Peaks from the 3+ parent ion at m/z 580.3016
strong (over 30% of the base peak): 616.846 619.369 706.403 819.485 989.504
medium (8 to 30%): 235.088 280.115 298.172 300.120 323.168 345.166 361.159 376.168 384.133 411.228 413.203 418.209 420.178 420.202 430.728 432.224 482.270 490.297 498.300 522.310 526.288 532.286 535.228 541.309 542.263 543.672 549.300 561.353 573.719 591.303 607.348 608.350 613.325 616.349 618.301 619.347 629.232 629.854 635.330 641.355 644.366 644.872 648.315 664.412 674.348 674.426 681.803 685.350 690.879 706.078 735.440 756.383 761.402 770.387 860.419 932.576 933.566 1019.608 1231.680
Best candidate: SLC(cam)FPDSLISPIHPR
Chance of being right: 0.50
Next best: SLC(cam)FPDSLLSPIHPR, probability 0.50
Leucine and isoleucine cannot be told apart here.
Observed mass: 1737.883 Da
Fragment assignments (first sequence): 300.120 [PDS internal]; 361.159 [b3]; 413.203 [PDSL internal]; 522.310 [y4]; 526.288 [PDSLI internal]; 607.348 [y11-H2O²⁺]; 613.325 [PDSLIS internal]; 616.349 [y11²⁺]; 619.369 [y5]; 706.403 [y6]; 819.485 [y7]; 932.576 [y8]; 1019.608 [y9]; 1231.680 [y11]

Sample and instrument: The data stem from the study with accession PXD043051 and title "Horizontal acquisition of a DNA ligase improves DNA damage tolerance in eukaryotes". The sample is from Adineta vaga. Experimental condition: material: whole animal soluble protein extract. Proteins were digested with trypsin. Acquisition instrument: timsTOF Pro.